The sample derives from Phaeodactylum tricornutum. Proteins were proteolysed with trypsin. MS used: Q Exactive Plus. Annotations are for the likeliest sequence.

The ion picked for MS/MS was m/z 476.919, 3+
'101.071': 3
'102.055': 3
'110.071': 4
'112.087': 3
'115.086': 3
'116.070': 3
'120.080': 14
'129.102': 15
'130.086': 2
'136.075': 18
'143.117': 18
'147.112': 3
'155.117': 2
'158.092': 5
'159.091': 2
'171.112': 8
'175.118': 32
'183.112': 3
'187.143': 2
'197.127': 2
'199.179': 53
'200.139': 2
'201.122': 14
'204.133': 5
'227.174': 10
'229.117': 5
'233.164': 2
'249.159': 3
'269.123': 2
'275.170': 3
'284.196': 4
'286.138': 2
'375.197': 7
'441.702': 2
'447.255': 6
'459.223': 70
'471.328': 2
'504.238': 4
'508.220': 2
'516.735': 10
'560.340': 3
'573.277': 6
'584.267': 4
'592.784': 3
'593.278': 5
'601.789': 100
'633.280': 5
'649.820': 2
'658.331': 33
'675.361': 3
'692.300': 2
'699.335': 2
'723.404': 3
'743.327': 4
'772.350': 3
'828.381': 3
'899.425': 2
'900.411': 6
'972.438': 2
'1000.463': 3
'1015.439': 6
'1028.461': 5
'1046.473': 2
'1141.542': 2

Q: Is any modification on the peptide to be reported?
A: Nope.

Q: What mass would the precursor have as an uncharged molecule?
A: 1427.735 Da, calculated as (m/z − 1.00728) × 3.

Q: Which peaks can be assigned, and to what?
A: 175.118: y1+ +R | 375.197: y3+ +AE | 504.238: y4+ +E | 633.280: y5+ +E | 459.223: y8++ +GAR | 516.735: y9++ +D | 573.277: y10++ +L | 601.789: y11++ +G | 658.331: y12++ +L | 227.174: b2+ +LL | 284.196: b3+ +G | 158.092: y1-NH3+ | 772.350: y6-NH3+ | 899.425: y8-H2O+ | 900.411: y8-NH3+ | 1015.439: y9-NH3+ | 508.220: y9-NH3++ | 592.784: y11-H2O++ | 593.278: y11-NH3++ | 649.820: y12-NH3++ | 199.179: a2+ | 143.117: int(LG-CO) | 171.112: int(LG) | 201.122: int(LD-CO) | 229.117: int(LD) | 286.138: int(GLD) | 102.055: immonium E | 112.087: immonium R-NH3

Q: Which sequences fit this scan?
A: LLGLDGAREEAER
Estimated probability: 0.99

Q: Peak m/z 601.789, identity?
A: Identity of m/z 601.789: y11++ - the last 11 residues (GLDGAREEAER), charge 2+.